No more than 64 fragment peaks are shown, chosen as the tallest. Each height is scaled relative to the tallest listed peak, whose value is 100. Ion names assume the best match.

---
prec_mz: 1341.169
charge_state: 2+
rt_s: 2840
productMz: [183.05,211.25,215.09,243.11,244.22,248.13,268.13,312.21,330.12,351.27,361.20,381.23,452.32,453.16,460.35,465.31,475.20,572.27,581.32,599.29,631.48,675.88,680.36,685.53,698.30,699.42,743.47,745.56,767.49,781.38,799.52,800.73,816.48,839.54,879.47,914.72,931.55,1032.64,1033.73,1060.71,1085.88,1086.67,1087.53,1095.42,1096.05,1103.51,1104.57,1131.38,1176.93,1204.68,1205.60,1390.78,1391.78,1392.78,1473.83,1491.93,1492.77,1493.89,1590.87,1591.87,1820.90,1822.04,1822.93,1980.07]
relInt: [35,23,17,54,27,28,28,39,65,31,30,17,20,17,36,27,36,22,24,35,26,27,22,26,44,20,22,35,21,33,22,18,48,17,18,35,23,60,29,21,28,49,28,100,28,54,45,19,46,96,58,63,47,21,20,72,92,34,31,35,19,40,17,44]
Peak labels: 248.13 [y2]; 361.20 [y3]; 460.35 [y4]; 631.48 [y6]; 745.56 [y7]; 816.48 [y8]; 931.55 [y9]; 1032.64 [y10]; 1103.51 [y11]; 1204.68 [y12]; 1390.78 [y13]; 1491.93 [y14]; 1590.87 [y15]; 1820.90 [y17]; 1095.42 [y21^2]; 1176.93 [y22^2]; 243.11 [b2]; 330.12 [b3]; 799.52 [y8-NH3]; 1473.83 [y14-H2O]; 312.21 [b3-H2O]; 475.20 [b4-H2O]; 572.27 [b5-H2O]; 685.53 [b6-H2O]; 215.09 [a2]; 465.31 [a4]; 1033.73 [y10+i]; 1104.57 [y11+i]; 1205.60 [y12+i]; 1391.78 [y13+i]; 1591.87 [y15+i]
Peptide matches:
1. LESYPLGTTEVTWTATDANGNVITK, 99%
Mods: none
Calculated monoisotopic mass: 2680.3232 Da
Bonds covered: 17 of 24
Protein: Type 3a cellulose-binding domain protein (Ccel_1491, B8I218)
Residues: 1257-1281
Measured neutral mass: 2680.323 Da
Residues the ladder does not order: L1-E2, P5-T8, T9-E10, G20-N21, T24-K25

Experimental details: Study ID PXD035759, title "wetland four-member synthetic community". Experimental condition: organism: Ruminiclostridium cellulolyticum + Desulfovibrio vulgaris + Methanospirillum hungatei + Methanosaeta concilii; strain: H10 + Hildenborough + JF-1 + GP6; material: cells (quad-culture cell pellet); medium: modified VM medium with 10 g/L cellulose. The protein sample was treated with trypsin for digestion. Instrument = LTQ Orbitrap Elite; fragmentation = HCD. The fragment scans are low resolution (about ±0.5 m/z).